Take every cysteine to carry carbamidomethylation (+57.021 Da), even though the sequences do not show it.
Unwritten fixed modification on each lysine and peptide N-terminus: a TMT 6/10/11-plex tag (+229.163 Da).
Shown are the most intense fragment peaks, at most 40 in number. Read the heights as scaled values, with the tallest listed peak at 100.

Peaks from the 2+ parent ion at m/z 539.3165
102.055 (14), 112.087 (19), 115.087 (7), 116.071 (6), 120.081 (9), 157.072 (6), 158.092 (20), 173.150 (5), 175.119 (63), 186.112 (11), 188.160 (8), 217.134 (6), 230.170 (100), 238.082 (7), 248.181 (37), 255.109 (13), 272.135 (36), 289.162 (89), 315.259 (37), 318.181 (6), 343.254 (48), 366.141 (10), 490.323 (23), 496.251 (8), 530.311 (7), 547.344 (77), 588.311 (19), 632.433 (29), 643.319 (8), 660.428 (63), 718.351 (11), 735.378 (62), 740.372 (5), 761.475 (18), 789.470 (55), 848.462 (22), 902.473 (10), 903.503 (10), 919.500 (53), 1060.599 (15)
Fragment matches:
175.119: y1 +R
289.162: y2 +N
588.311: y5 +GLE
735.378: y6 +F
343.254: b1 +I
490.323: b2 +F
547.344: b3 +G
660.428: b4 +L
789.470: b5 +E
158.092: y1-NH3
272.135: y2-NH3
718.351: y6-NH3
315.259: a1
632.433: a4
761.475: a5
530.311: precursor-H2O++
318.181: int FGL
102.055: imm. E
112.087: imm. R-NH3
120.081: imm. F
230.170: tag ion
Putative peptide: IFGLENR 99%
PTMs: only the fixed ones
Molecular formula: C46[13C]4H81N12[15N]O13
Monoisotopic mass: 1076.6181 Da
Precursor error: +0.3 ppm
Share of listed intensity explained: 76%
Bonds covered: 6 of 6
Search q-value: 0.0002

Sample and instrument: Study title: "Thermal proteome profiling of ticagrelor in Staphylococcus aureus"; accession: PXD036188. Source species: Staphylococcus aureus. Recorded for this sample: tmt mix: ticagrelor doses and temperatures (2D thermal proteome profiling). Enzymatic digestion was performed using trypsin. The instrument used was Q Exactive.